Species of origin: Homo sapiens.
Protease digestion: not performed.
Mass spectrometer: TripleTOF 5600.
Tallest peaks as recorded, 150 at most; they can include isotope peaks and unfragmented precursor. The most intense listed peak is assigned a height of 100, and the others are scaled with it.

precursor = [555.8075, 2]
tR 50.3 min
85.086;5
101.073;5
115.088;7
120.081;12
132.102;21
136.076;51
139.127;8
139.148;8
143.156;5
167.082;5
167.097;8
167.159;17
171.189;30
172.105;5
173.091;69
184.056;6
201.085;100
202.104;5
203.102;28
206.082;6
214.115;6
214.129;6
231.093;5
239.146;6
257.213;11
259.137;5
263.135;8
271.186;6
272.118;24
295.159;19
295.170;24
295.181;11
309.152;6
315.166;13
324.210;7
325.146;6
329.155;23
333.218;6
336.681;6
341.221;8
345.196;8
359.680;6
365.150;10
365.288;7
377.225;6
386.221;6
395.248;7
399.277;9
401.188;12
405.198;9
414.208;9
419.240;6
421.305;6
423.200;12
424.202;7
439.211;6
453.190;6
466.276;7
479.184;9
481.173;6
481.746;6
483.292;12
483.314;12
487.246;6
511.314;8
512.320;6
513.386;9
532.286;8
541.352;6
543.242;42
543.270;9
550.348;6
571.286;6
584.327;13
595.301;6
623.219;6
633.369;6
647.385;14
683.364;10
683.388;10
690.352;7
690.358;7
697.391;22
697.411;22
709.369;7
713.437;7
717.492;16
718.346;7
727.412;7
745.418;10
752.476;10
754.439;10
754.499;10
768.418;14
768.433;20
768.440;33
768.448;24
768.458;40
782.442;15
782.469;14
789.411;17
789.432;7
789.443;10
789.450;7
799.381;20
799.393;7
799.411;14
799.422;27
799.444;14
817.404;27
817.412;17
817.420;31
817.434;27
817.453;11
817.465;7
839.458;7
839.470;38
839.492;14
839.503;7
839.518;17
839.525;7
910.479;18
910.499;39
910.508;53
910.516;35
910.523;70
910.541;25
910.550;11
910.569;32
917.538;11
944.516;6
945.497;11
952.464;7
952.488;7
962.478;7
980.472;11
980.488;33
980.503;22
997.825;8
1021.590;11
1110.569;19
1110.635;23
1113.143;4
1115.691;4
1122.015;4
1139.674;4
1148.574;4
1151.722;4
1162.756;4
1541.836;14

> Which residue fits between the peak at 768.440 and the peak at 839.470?
The gap amounts to 71.030; the matching residue is alanine (A) at residue mass 71.037.

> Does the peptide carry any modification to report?
None to report.

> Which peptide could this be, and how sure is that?
AEAAALRVYF
How sure: confident

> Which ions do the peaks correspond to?
b2	201.085
a2	173.091
Y immonium	136.076
y7	839.470
y8	910.516
y6	768.440
y2	329.155
y5	697.411
b8	782.442
y4	584.327
F immonium	120.081
b9	945.497
b7	683.388
RVY internal	419.240
b4-18	325.146

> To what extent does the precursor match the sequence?
Theoretical m/z 555.8007; mass error +12.1 ppm.

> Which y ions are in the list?
y2, y4, y5, y6, y7 and y8.